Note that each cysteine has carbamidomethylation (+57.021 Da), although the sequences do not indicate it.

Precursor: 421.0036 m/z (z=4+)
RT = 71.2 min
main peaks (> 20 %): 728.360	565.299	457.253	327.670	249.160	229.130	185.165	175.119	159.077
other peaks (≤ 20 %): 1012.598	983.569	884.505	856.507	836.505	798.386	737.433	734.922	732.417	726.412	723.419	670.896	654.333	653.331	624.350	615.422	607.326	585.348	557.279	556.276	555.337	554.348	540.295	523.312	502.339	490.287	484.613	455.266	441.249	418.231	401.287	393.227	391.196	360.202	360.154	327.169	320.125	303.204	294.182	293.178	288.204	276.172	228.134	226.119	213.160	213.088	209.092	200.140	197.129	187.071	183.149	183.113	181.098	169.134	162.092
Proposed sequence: LVQLRPELFKPQGR (confidence 0.99)
Elemental formula: C77H129N23O19
Calculated mass: 1679.9835 Da
Mass error: +1.1 ppm
Taxon: Bombyx mori
Neutral mass: 1679.985 Da
Explained peaks: 457.253 -> y4, 185.165 -> a2, 229.130 -> y4(2+), 175.119 -> y1, 585.348 -> y5, 490.287 -> y12(3+), 213.160 -> b2, 360.202 -> y3, 670.896 -> y11(2+), 734.922 -> y12(2+), 732.417 -> y6, 293.178 -> y5(2+), 836.505 -> b7, 726.412 -> y12-NH3(2+), 523.312 -> y13(3+)

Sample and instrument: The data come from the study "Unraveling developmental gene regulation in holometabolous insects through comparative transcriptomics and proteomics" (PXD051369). The sample was obtained from Bombyx mori. Experimental condition: material: whole animal; time: pupa, day 3 post-pupation; stage: pupa. Digestion was done with trypsin. Instrument: Orbitrap Exploris 480; fragmentation: HCD.